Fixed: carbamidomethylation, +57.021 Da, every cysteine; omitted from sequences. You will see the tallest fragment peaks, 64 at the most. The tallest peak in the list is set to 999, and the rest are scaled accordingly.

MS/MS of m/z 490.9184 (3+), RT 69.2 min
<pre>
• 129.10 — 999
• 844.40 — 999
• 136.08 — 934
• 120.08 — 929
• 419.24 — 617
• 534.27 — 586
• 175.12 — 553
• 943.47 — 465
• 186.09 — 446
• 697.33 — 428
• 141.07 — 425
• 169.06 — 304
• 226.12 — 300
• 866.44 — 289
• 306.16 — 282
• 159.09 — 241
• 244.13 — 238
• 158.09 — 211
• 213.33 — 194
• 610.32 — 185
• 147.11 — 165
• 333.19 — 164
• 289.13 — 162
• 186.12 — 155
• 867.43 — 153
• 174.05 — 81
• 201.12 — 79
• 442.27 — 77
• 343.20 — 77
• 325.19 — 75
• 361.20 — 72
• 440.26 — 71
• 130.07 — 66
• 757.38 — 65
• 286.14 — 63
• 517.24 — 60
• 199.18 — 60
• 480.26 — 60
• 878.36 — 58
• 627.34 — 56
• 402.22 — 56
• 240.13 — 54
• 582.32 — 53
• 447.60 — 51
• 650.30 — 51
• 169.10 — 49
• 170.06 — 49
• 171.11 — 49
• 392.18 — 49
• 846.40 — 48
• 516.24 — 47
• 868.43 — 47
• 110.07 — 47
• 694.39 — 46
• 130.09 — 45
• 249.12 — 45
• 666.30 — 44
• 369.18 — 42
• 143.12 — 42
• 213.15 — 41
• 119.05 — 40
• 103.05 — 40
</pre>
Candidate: ANVDKVFYDLMR
Reliability: 99%
PTMs: none; Elemental formula: C66H103N17O19S; Precursor error: -0.2 ppm; Order not fixed by the main ion series: A1-N2, V3-K5
Assignments: 175.12 (y1), 306.16 (y2), 419.24 (y3), 534.27 (y4), 697.33 (y5), 844.40 (y6), 943.47 (y7), 186.09 (b2), 627.34 (b6), 289.13 (y2-NH3), 402.22 (y3-NH3), 517.24 (y4-NH3), 169.06 (b2-NH3), 610.32 (b6-NH3), 757.38 (b7-NH3), 158.09 (a2), 244.13 (DK internal), 343.20 (VDK internal), 392.18 (YDL internal), 442.27 (VDKV internal), 120.08 (immonium F), 136.08 (immonium Y)

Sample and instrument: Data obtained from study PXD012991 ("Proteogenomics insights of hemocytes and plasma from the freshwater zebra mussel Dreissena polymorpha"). This sample is of Dreissena polymorpha origin. Proteolysis was carried out with trypsin. Acquisition instrument: Q Exactive.